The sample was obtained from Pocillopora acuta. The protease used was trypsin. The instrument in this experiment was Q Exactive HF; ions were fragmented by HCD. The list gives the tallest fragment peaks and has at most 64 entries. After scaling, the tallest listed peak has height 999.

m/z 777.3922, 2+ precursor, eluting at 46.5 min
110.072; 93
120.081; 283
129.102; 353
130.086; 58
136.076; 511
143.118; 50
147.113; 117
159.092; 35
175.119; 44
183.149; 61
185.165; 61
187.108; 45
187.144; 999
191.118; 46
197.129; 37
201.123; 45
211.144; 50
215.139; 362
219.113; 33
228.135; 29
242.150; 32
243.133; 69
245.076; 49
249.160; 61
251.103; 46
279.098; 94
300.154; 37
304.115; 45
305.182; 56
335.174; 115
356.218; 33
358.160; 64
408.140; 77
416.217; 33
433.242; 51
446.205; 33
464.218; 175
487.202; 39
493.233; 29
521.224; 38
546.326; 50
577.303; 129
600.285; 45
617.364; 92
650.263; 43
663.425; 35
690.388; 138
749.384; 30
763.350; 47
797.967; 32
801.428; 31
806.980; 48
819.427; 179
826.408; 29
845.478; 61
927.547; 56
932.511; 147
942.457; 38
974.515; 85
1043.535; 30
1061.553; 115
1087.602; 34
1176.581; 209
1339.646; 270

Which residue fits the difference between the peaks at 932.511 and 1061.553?
A difference of 129.042 is observed; it matches glutamate (E), residue mass 129.043.

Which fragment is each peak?
147.113 = y(1) +K | 335.174 = y(3) +GM | 464.218 = y(4) +E | 577.303 = y(5) +I | 690.388 = y(6) +L | 819.427 = y(7) +E | 932.511 = y(8) +L | 1061.553 = y(9) +E | 1176.581 = y(10) +D | 1339.646 = y(11) +Y | 215.139 = b(2) +TL | 493.233 = b(4) +YD | 129.102 = y(1)-18 | 130.086 = y(1)-17 | 446.205 = y(4)-18 | 1043.535 = y(9)-18 | 197.129 = b(2)-18 | 187.144 = a(2) | 243.133 = internal EL | 245.076 = internal DE | 251.103 = internal YD-28 | 279.098 = internal YD | 300.154 = internal IEG | 356.218 = internal LEL | 358.160 = internal DEL | 408.140 = internal YDE | 487.202 = internal DELE | 521.224 = internal LYDE | 136.076 = imm(Y)

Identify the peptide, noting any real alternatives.
TLYDELELIEGMK
Reliability: near certain
Lower-ranked matches: none

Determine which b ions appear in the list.
b2 and b4.